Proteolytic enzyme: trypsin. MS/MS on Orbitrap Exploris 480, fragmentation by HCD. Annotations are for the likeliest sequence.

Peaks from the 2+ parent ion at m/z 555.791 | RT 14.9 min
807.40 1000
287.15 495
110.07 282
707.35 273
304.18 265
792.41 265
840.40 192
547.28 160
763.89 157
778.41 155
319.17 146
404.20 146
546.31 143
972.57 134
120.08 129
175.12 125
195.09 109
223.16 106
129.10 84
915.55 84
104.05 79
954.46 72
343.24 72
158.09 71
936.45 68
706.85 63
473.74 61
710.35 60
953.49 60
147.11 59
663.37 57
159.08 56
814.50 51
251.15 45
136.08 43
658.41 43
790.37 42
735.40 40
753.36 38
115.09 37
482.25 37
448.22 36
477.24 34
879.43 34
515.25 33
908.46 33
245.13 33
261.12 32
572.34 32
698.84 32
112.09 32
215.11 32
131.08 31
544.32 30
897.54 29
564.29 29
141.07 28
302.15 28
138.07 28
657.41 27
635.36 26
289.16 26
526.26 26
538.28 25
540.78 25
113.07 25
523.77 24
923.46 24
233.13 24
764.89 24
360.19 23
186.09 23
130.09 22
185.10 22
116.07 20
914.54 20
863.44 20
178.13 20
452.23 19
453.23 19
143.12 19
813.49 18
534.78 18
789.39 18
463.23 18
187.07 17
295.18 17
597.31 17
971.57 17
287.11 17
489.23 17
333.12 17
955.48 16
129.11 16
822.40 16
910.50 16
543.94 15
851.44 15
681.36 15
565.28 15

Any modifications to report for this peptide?
No, none to report.

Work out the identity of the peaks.
* 175.12 = y1
* 319.17 = y3
* 448.22 = y4
* 547.28 = y5
* 710.35 = y6
* 807.40 = y7
* 404.20 = y7++
* 482.25 = y8++
* 304.18 = b2
* 564.29 = b4
* 663.37 = b5
* 792.41 = b6
* 879.43 = b7
* 936.45 = b8
* 158.09 = y1-NH3
* 215.11 = y2-NH3
* 302.15 = y3-NH3
* 789.39 = y7-H2O
* 790.37 = y7-NH3
* 473.74 = y8-NH3++
* 287.15 = b2-NH3
* 635.36 = a5
* 851.44 = a7
* 908.46 = a8
* 233.13 = int(PY-CO)
* 261.12 = int(PY)
* 360.19 = int(PYV)
* 489.23 = int(PYVE)
* 112.09 = Imm-R-NH3
* 120.08 = Imm-F
* 129.11 = Imm-R
* 136.08 = Imm-Y

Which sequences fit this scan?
{"FRPYVESGR": 0.99}

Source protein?
ATP-dependent exonuclease (Celly_1078, F0REV2, Cellulophaga lytica), residues 200 to 208.

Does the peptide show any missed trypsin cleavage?
None.